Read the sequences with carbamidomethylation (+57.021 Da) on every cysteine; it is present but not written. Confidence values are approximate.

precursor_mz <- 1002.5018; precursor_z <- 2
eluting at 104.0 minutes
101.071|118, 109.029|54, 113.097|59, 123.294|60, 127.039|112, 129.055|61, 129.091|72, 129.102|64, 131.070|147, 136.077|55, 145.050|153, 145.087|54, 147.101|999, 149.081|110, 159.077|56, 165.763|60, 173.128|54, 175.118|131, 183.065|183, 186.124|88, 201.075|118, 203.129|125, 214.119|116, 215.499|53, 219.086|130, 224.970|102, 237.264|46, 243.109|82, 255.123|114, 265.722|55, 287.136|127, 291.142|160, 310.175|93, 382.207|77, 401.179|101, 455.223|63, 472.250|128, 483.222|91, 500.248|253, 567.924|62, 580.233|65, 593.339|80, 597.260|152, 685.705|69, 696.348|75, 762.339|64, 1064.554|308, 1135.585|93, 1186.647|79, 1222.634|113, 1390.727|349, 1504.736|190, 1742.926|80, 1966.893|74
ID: TGQNVNPASAPSAITDAVYK
Assignment confidence: 90%
Other candidates: none found
Modifications: none | Calculated mass: 2002.9960 Da | Mass error: -3.5 ppm | Intensity explained: 34% | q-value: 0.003 | Observed mass: 2002.989 Da | Specificity: one end was not made by the enzyme | Order not fixed by the main ion series: T1-G2, P7-A8, P11-I14, T15-V18, Y19-K20
Annotated peaks: 1390.727 is y14; 1064.554 is y10; 500.248 is b5; 597.260 is b6-NH3; 472.250 is a5; 287.136 is b3; 101.071 is imm(Q); 1222.634 is y12; 401.179 is b4; 310.175 is y2; 1135.585 is y11; 483.222 is b5-NH3; 382.207 is int(VNPA); 696.348 is y6; 129.102 is y1-H2O; 159.077 is b2; 136.077 is imm(Y)

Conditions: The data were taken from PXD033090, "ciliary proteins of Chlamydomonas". organism=Chlamydomonas reinhardtii. Conditions of this sample: strain: 21gr (CC-1690, mt+); genotype: wild type; material: cilia. Proteolysis: trypsin. Spectra were recorded on Q Exactive HF using HCD fragmentation.